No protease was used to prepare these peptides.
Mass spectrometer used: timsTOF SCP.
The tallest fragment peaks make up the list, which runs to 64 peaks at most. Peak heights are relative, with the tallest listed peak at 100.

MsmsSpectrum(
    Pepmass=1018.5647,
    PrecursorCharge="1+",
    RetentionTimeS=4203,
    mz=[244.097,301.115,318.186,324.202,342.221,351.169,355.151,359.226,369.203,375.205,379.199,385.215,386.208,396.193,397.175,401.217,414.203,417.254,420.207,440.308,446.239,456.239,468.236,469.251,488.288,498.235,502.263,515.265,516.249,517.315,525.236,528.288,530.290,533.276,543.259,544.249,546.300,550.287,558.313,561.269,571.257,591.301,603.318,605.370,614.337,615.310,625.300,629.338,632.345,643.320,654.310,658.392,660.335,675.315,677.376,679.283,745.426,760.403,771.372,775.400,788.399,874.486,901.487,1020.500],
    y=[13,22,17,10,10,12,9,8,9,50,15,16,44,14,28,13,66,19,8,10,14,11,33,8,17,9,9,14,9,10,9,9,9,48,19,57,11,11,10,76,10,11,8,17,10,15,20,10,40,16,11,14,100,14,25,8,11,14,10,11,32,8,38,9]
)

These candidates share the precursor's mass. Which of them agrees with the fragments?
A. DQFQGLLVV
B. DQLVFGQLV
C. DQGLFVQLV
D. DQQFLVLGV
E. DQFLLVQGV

Option C. Counting the matched b and y ions gives 2 for A, 7 for B, 9 for C, 2 for D and 2 for E.

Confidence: firm
Peak identities: 359.226 y3+, 605.370 y5+, 244.097 b2+, 301.115 b3+, 414.203 b4+, 561.269 b5+, 660.335 b6+, 788.399 b7+, 901.487 b8+, 396.193 b4-H2O+, 397.175 b4-NH3+, 543.259 b5-H2O+, 544.249 b5-NH3+, 643.320 b6-NH3+, 771.372 b7-NH3+, 386.208 a4+, 533.276 a5+, 632.345 a6+, 760.403 a7+, 318.186 int(GLF), 375.205 int(FVQ), 417.254 int(GLFV), 446.239 int(QGLF), 488.288 int(LFVQ)